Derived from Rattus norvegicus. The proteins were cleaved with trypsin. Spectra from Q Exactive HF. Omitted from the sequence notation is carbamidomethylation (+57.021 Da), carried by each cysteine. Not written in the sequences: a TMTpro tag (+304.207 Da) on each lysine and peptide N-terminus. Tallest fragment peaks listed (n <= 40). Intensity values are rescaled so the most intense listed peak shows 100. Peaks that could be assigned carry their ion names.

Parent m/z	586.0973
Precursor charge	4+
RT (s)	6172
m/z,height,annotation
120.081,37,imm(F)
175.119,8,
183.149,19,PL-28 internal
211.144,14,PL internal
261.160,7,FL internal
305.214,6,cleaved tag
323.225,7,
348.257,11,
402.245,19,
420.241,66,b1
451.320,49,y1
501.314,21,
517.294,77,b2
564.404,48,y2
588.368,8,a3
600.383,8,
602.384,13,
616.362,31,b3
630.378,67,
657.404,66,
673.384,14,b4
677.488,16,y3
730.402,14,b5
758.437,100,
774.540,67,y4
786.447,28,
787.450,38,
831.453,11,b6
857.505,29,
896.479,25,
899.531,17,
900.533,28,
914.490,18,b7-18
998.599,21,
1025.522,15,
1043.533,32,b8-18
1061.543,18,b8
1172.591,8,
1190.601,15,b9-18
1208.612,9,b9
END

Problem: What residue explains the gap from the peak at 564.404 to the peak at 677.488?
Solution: A residue mass of 113.084, that of leucine or isoleucine (L/I), matches the observed gap of 113.084.

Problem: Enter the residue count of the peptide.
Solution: Peptide length = 16 residues.

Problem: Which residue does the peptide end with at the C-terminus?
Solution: Lysine, K.

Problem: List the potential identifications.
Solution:
#1 DPVGGTTEFLFVPLIK [confident, 99%]

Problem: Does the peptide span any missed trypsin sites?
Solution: No site was missed.

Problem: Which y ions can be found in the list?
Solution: y1, y2, y3 and y4.

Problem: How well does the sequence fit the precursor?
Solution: Error in ppm: +0.5 (calculated m/z 586.0970).